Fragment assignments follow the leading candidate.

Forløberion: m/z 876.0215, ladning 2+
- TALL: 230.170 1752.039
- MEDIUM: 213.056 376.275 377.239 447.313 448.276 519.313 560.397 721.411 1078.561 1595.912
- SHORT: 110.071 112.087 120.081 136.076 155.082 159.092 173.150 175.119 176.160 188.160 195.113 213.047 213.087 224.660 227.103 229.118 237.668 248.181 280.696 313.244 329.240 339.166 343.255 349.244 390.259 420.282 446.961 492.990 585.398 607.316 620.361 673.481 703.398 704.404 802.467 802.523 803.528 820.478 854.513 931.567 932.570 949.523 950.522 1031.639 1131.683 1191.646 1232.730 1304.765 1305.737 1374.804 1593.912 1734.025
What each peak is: 230.170 tag ion, 376.275 y1, 1078.561 b8, 377.239 b1, 448.276 b2, 447.313 y2, 560.397 y3, 519.313 b3, 721.411 b5, 620.361 b4, 120.081 Imm-F, 349.244 a1, 673.481 y4, 1191.646 b9, 1232.730 y9, 420.282 a2, 1131.683 y8, 950.522 b7 iso1, 1374.804 y11, 949.523 b7, 931.567 y6, 820.478 b6, 802.467 b6-H2O, 802.523 y5, 229.118 int(VE), 703.398 b5-H2O
Putative peptide: [+229.1629]-FAATTVEEILAK[+229.1629]
Reliability: 0.99
Not ruled out: n/a
Formula: C75[13C]8H137N15[15N]2O23
Calculated mass: 1750.0282 Da
Error: +0.1 ppm
Explained intensity: 56%
Cleavages seen: 11 of 11
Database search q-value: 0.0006
Protein: 182 kDa tankyrase-1-binding protein (TNKS1BP1, Q9C0C2)
Position in protein: 156-167
Observed mass: 1750.028 Da
Residues the ladder does not order: none

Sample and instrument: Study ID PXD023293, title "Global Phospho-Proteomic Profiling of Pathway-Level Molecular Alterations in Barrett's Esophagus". The sample was prepared from Homo sapiens. The sample: material: esophageal biopsy; multiplexed: Barrett's esophagus, paired adjacent normal and non-Barrett's control biopsies. Peptides were produced with trypsin as the protease. MS/MS acquired on Q Exactive HF-X. Note that fragments of known charge are reported as if singly charged.